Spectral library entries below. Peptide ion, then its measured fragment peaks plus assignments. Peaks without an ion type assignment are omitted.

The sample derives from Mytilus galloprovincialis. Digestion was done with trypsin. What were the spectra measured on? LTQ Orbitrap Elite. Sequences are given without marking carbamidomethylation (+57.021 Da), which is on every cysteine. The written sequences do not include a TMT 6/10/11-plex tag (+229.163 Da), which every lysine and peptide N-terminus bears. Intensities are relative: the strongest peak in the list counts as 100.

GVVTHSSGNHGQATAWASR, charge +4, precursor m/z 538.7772
1. Mz: 110.071, relInt: 100, assignment: immonium H
2. Mz: 158.092, relInt: 5, assignment: y1-NH3+
3. Mz: 167.093, relInt: 7, assignment: internal HG-CO
4. Mz: 175.119, relInt: 13, assignment: y1+
5. Mz: 195.088, relInt: 5, assignment: internal HG
6. Mz: 245.125, relInt: 5, assignment: y2-NH3+
7. Mz: 287.190, relInt: 5, assignment: b1+
8. Mz: 316.161, relInt: 4, assignment: y3-NH3+
9. Mz: 333.187, relInt: 7, assignment: y3+
10. Mz: 358.264, relInt: 7, assignment: a2+
11. Mz: 386.260, relInt: 24, assignment: b2+
12. Mz: 485.328, relInt: 24, assignment: b3+
13. Mz: 519.267, relInt: 10, assignment: y4+
14. Mz: 568.365, relInt: 5, assignment: b4-H2O+
15. Mz: 586.376, relInt: 27, assignment: b4+
16. Mz: 590.306, relInt: 7, assignment: y5+
17. Mz: 691.353, relInt: 17, assignment: y6+
18. Mz: 762.388, relInt: 9, assignment: y7+
19. Mz: 890.445, relInt: 7, assignment: y8+
20. Mz: 947.470, relInt: 15, assignment: y9+
Confidence: 0.99

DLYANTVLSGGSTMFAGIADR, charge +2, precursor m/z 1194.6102
1. Mz: 175.119, relInt: 65, assignment: y1+
2. Mz: 230.171, relInt: 28, assignment: intact tag
3. Mz: 345.198, relInt: 100, assignment: b1+
4. Mz: 430.286, relInt: 31, assignment: a2+
5. Mz: 458.283, relInt: 43, assignment: b2+
6. Mz: 593.351, relInt: 21, assignment: a3+
7. Mz: 621.348, relInt: 34, assignment: b3+
8. Mz: 692.381, relInt: 38, assignment: b4+
9. Mz: 806.424, relInt: 31, assignment: b5+
10. Mz: 879.478, relInt: 13, assignment: a6+
11. Mz: 907.471, relInt: 24, assignment: b6+
12. Mz: 1006.542, relInt: 21, assignment: b7+
13. Mz: 1182.552, relInt: 21, assignment: y12+
14. Mz: 1269.585, relInt: 41, assignment: y13+
15. Mz: 1382.679, relInt: 26, assignment: y14+
16. Mz: 1767.876, relInt: 19, assignment: y18+
Confidence: 0.99

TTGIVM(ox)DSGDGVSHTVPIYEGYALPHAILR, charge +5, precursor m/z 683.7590
1. Mz: 102.055, relInt: 3, assignment: immonium E
2. Mz: 110.071, relInt: 39, assignment: immonium H
3. Mz: 136.076, relInt: 67, assignment: immonium Y
4. Mz: 157.097, relInt: 11, assignment: internal GV
5. Mz: 159.076, relInt: 4, assignment: internal TG
6. Mz: 175.119, relInt: 9, assignment: y1+
7. Mz: 183.149, relInt: 40, assignment: internal PI-CO
8. Mz: 193.097, relInt: 4, assignment: internal GY-CO
9. Mz: 197.103, relInt: 4, assignment: internal SH-CO
10. Mz: 207.124, relInt: 4, assignment: internal PH-CO
11. Mz: 209.103, relInt: 4, assignment: internal HA
12. Mz: 211.144, relInt: 18, assignment: internal PI
13. Mz: 221.092, relInt: 4, assignment: internal GY
14. Mz: 221.103, relInt: 6, assignment: internal HT-H2O
15. Mz: 225.098, relInt: 4, assignment: internal SH
16. Mz: 230.170, relInt: 8, assignment: intact tag
17. Mz: 235.119, relInt: 17, assignment: internal PH
18. Mz: 239.113, relInt: 3, assignment: internal HT
19. Mz: 265.118, relInt: 6, assignment: internal YE-CO
20. Mz: 272.159, relInt: 3, assignment: internal TGI
21. Mz: 277.155, relInt: 2, assignment: internal IY
22. Mz: 288.202, relInt: 4, assignment: y2+
23. Mz: 292.128, relInt: 4, assignment: internal GYA
24. Mz: 293.113, relInt: 6, assignment: internal YE
25. Mz: 305.194, relInt: 3, assignment: y5++
26. Mz: 306.156, relInt: 7, assignment: internal PHA
27. Mz: 308.135, relInt: 3, assignment: internal SHT-H2O
28. Mz: 322.187, relInt: 3, assignment: internal HAI
29. Mz: 326.146, relInt: 4, assignment: internal SHT
30. Mz: 350.134, relInt: 10, assignment: internal YEG
31. Mz: 374.207, relInt: 4, assignment: internal PIY
32. Mz: 401.286, relInt: 4, assignment: y3+
33. Mz: 419.240, relInt: 6, assignment: internal ALPH
34. Mz: 421.173, relInt: 3, assignment: internal EGYA
35. Mz: 472.324, relInt: 22, assignment: y4+
36. Mz: 489.286, relInt: 2, assignment: b3+
37. Mz: 503.249, relInt: 2, assignment: internal PIYE
38. Mz: 532.327, relInt: 2, assignment: internal PHAIL
39. Mz: 560.269, relInt: 2, assignment: internal PIYEG
40. Mz: 592.356, relInt: 2, assignment: y5-NH3+
41. Mz: 602.371, relInt: 2, assignment: b4+
42. Mz: 609.383, relInt: 17, assignment: y5+
43. Mz: 689.411, relInt: 9, assignment: y6-NH3+
44. Mz: 706.436, relInt: 100, assignment: y6+
45. Mz: 723.331, relInt: 2, assignment: internal PIYEGY
46. Mz: 819.517, relInt: 16, assignment: y7+
47. Mz: 890.557, relInt: 23, assignment: y8+
48. Mz: 1053.616, relInt: 5, assignment: y9+
49. Mz: 1110.641, relInt: 27, assignment: y10+
50. Mz: 1239.692, relInt: 9, assignment: y11+
51. Mz: 1402.744, relInt: 24, assignment: y12+
52. Mz: 1515.824, relInt: 4, assignment: y13+
53. Mz: 1612.875, relInt: 4, assignment: y14+
Confidence: 0.90
Also possible: TTGIVMDSGDGVSH(ox)TVPIYEGYALPHAILR 0.05

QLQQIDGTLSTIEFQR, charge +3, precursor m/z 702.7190
1. Mz: 101.070, relInt: 26, assignment: immonium Q
2. Mz: 120.081, relInt: 20, assignment: immonium F
3. Mz: 158.093, relInt: 4, assignment: y1-NH3+
4. Mz: 159.077, relInt: 3, assignment: internal GT
5. Mz: 175.119, relInt: 23, assignment: y1+
6. Mz: 183.113, relInt: 3, assignment: internal LS-H2O
7. Mz: 187.144, relInt: 13, assignment: internal TL-CO
8. Mz: 197.129, relInt: 12, assignment: internal TL-H2O
9. Mz: 201.123, relInt: 6, assignment: internal LS
10. Mz: 215.139, relInt: 8, assignment: internal TL
11. Mz: 229.119, relInt: 4, assignment: internal ID
12. Mz: 230.170, relInt: 24, assignment: intact tag
13. Mz: 243.134, relInt: 6, assignment: internal IE
14. Mz: 256.093, relInt: 7, assignment: internal DGT-H2O
15. Mz: 257.124, relInt: 9, assignment: internal QQ
16. Mz: 274.104, relInt: 4, assignment: internal DGT
17. Mz: 276.134, relInt: 8, assignment: internal FQ
18. Mz: 286.150, relInt: 17, assignment: y2-NH3+
19. Mz: 303.177, relInt: 6, assignment: y2+
20. Mz: 330.234, relInt: 13, assignment: a1+
21. Mz: 358.228, relInt: 72, assignment: b1+
22. Mz: 431.216, relInt: 4, assignment: internal STIE
23. Mz: 433.219, relInt: 9, assignment: y3-NH3+
24. Mz: 443.318, relInt: 12, assignment: a2+
25. Mz: 450.246, relInt: 26, assignment: y3+
26. Mz: 454.288, relInt: 5, assignment: b2-NH3+
27. Mz: 471.313, relInt: 90, assignment: b2+
28. Mz: 571.376, relInt: 15, assignment: a3+
29. Mz: 579.288, relInt: 23, assignment: y4+
30. Mz: 599.371, relInt: 100, assignment: b3+
31. Mz: 692.374, relInt: 18, assignment: y5+
32. Mz: 699.435, relInt: 21, assignment: a4+
33. Mz: 710.405, relInt: 5, assignment: b4-NH3+
34. Mz: 727.430, relInt: 76, assignment: b4+
35. Mz: 793.420, relInt: 25, assignment: y6+
36. Mz: 840.517, relInt: 8, assignment: b5+
37. Mz: 880.452, relInt: 67, assignment: y7+
38. Mz: 938.521, relInt: 5, assignment: b6-NH3+
39. Mz: 955.538, relInt: 14, assignment: b6+
40. Mz: 993.537, relInt: 18, assignment: y8+
41. Mz: 1012.565, relInt: 11, assignment: b7+
42. Mz: 1094.585, relInt: 4, assignment: y9+
43. Mz: 1095.596, relInt: 12, assignment: b8-H2O+
44. Mz: 1151.602, relInt: 17, assignment: y10+
45. Mz: 1249.614, relInt: 4, assignment: y11-NH3+
46. Mz: 1266.638, relInt: 10, assignment: y11+
47. Mz: 1267.631, relInt: 11, assignment: y11+ 13C
48. Mz: 1379.722, relInt: 3, assignment: y12+
Confidence: 0.99